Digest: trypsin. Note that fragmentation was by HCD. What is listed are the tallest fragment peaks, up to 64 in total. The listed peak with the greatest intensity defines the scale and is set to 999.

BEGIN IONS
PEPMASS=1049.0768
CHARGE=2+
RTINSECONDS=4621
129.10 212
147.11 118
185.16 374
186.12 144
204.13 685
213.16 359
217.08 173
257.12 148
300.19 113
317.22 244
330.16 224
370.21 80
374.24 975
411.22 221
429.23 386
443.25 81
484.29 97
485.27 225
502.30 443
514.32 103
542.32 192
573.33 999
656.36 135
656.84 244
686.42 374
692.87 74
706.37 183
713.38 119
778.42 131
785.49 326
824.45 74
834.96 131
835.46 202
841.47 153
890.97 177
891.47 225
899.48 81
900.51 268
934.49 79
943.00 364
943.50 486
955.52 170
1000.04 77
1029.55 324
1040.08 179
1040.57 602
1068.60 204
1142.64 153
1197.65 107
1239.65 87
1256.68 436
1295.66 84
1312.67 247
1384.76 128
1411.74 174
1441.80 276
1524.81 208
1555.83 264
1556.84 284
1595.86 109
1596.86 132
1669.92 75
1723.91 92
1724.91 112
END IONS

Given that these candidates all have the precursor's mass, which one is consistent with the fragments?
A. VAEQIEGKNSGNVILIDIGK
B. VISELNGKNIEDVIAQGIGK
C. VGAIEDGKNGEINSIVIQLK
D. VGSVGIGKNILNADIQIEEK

B, i.e. VISELNGKNIEDVIAQGIGK.

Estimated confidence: secure, 99%
Assignments:
ion	m/z
y1-H2O	129.10
y1	147.11
a2	185.16
y2-H2O	186.12
y2	204.13
b2	213.16
internal SE	217.08
internal AQG	257.12
b3	300.19
y3	317.22
internal ISE	330.16
internal IAQG	370.21
y4	374.24
b4-H2O	411.22
b4	429.23
internal ISEL	443.25
y5-NH3	485.27
y5	502.30
a5	514.32
b5	542.32
y6	573.33
b6	656.36
b12^2+	656.84
y7	686.42
b13^2+	706.37
b7	713.38
y15^2+	778.42
y8	785.49
b8-NH3	824.45
y16^2+	834.96
y16^2+ M+1	835.46
b8	841.47
b17^2+	890.97
b17^2+ M+1	891.47
y17^2+	899.48
y9	900.51
y18-NH3^2+	934.49
y18^2+	943.00
y18^2+ M+1	943.50
b9	955.52
y10	1029.55
p-H2O^2+	1040.08
p-NH3^2+	1040.57
b10	1068.60
y11	1142.64
b11	1197.65
y12-NH3	1239.65
y12	1256.68
b12	1312.67
y13	1384.76
b13	1411.74
y14	1441.80
b14	1524.81
y15	1555.83
y15 M+1	1556.84
b15	1595.86
b15 M+1	1596.86
b16	1723.91
b16 M+1	1724.91